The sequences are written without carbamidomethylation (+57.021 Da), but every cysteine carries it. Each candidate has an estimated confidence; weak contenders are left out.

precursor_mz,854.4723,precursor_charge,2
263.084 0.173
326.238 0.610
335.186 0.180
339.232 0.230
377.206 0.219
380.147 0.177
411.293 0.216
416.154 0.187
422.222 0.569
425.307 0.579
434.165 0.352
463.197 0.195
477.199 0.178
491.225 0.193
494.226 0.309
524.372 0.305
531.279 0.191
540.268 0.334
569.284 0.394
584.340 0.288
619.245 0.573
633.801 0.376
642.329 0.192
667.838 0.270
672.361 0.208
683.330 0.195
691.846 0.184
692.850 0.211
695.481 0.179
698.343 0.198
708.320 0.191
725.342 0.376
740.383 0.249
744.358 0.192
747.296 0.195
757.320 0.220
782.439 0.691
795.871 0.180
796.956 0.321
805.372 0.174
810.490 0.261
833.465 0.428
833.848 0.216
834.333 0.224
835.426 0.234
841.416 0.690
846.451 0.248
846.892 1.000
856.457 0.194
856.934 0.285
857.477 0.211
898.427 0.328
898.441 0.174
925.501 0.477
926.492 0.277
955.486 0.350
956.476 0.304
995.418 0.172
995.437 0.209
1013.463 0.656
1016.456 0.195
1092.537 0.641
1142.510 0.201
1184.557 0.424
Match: VIIVVK[+43.0058]DGPGFYTTR (confidence 90%)
Precursor mass error: -3.2 ppm
Share of listed intensity explained: 29%
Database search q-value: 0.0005
Neutral mass: 1706.930 Da
Identified fragments: 326.238 -> b3; 377.206 -> y3; 425.307 -> b4; 524.372 -> b5; 540.268 -> y4; 633.801 -> y11-17^2+; 642.329 -> y11^2+; 683.330 -> y12-17^2+; 691.846 -> y12^2+; 695.481 -> b6; 744.358 -> y6; 810.490 -> b7; 841.416 -> y7; 898.441 -> y8; 995.437 -> y9-18; 1013.463 -> y9; 1184.557 -> y10

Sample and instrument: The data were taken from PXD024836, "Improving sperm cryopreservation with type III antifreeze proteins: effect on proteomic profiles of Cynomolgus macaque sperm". Experimental condition: organism: Macaca fascicularis; material: sperm. enzyme=trypsin. Which instrument? timsTOF Pro.